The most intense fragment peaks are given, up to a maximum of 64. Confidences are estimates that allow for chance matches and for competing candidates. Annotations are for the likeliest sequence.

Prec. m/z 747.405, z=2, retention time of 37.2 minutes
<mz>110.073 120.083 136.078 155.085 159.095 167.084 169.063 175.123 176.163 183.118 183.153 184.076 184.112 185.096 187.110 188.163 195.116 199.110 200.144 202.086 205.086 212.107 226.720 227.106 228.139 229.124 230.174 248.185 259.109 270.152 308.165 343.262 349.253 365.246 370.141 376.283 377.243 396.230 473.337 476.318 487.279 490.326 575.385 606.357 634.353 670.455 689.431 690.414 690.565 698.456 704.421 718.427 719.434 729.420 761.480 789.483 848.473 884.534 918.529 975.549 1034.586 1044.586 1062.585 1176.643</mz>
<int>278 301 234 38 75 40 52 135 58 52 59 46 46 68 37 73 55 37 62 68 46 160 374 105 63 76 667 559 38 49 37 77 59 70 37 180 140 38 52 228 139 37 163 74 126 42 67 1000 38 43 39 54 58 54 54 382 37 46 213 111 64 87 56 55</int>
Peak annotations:
m/z 205.09: y2
m/z 377.24: b1
m/z 476.32: b2
m/z 575.39: b3
m/z 690.41: b4
m/z 789.48: b5
m/z 918.53: b6
m/z 975.55: b7
m/z 1062.59: b8
m/z 349.25: a1
m/z 761.48: a5
m/z 1034.59: a8
m/z 259.11: int GSN
m/z 120.08: immonium F
m/z 230.17: intact tag
Best hit: (tmt)-FVVDVEGSNLDA (prob. 0.99)
Elemental formula: C63[13C]4H105N14[15N]O23
Theoretical neutral mass: 1492.7612 Da
From protein: Cinnamyl alcohol dehydrogenase 5 (CAD5, O49482)
Observed mass: 1492.795 Da

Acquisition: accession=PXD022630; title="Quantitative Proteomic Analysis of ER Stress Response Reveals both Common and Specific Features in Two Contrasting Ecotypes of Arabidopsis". Sample: Arabidopsis thaliana. The study compares the proteome response to endoplasmic reticulum stress, induced by tunicamycin, in seedlings of two Arabidopsis ecotypes (Col and Ler) differing in stress sensitivity, with a bzip28 bzip60 double mutant in the Col background as a further control. Untreated and treated seedlings were analysed in three biological replicates using TMT isobaric labelling, so each run holds a mix of conditions. The proteins underwent trypsin digestion. These are HCD spectra acquired on Q Exactive.